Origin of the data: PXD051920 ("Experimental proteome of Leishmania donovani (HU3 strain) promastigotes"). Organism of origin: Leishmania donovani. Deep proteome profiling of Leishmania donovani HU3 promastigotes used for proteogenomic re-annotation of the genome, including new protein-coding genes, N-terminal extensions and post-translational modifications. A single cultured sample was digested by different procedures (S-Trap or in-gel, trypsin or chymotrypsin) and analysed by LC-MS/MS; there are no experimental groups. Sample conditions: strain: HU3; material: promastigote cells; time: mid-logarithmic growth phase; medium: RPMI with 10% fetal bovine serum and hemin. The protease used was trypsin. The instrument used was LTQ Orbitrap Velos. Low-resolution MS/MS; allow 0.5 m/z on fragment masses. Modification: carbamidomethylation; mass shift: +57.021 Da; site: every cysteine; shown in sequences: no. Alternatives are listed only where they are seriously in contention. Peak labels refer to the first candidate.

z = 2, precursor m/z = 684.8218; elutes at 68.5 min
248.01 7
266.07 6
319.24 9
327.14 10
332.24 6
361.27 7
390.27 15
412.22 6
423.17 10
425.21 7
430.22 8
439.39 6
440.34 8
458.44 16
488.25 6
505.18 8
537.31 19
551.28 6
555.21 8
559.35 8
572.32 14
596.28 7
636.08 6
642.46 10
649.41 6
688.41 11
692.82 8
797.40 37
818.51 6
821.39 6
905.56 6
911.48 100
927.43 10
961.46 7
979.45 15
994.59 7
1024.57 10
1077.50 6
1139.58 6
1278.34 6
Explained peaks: y3 319.24, b4-H2O 327.14, y4 390.27, a5 430.22, b5-H2O 440.34, b5 458.44, y5-NH3 488.25, y5 505.18, b6-NH3 555.21, b6 572.32, y7 797.40, y8 911.48, b9-H2O 961.46, b9 979.45, y9 1024.57, y10 1139.58
First choice: GATDLNEYDAATK
P(correct): 99%
Other possibilities: none close
Formula: C57H89N15O24 | Calculated monoisotopic mass: 1367.6205 Da | Precursor error: +6.2 ppm | Intensity explained: 60% | Bond coverage: 7 of 12 | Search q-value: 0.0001 | Precursor neutral mass: 1367.629 Da | Order taken from the database: G1-T3, E7-Y8, A11-K13